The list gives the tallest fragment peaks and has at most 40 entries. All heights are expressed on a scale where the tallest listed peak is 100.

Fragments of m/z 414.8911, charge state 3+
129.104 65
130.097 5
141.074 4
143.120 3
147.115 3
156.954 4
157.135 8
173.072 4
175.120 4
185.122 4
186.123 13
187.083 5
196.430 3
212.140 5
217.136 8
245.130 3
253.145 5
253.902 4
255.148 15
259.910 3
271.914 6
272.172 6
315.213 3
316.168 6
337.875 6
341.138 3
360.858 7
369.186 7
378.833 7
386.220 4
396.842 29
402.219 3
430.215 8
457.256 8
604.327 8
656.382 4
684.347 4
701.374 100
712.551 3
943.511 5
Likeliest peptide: IADGGKPFANPR (99%)
Formula: C55H87N17O16
Monoisotopic mass: 1241.6517 Da
Intensity explained: 49%
Bonds covered: 7 of 11
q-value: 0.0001
Precursor neutral mass: 1241.651 Da
Residues whose order the peaks leave open: I1-D3, G4-K6
Interpreted peaks: a2 = 157.135 | y1 = 175.120 | internal PF-CO = 217.136 | internal PF = 245.130 | y2-NH3 = 255.148 | y2 = 272.172 | internal PFA = 316.168 | y3-NH3 = 369.186 | y3 = 386.220 | internal PFAN = 430.215 | y4 = 457.256 | y5 = 604.327 | y6-NH3 = 684.347 | y6 = 701.374 | y9 = 943.511

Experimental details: The sample derives from Corynebacterium glutamicum ATCC 13032. Sample details: strain: ATCC 13032; genotype: wild type; material: cells; medium: glucose minimal medium; time: late exponential phase; treatment: regular iron; dose: 36 µM iron. The digest was prepared with trypsin. The mass spectrometer was TripleTOF 6600.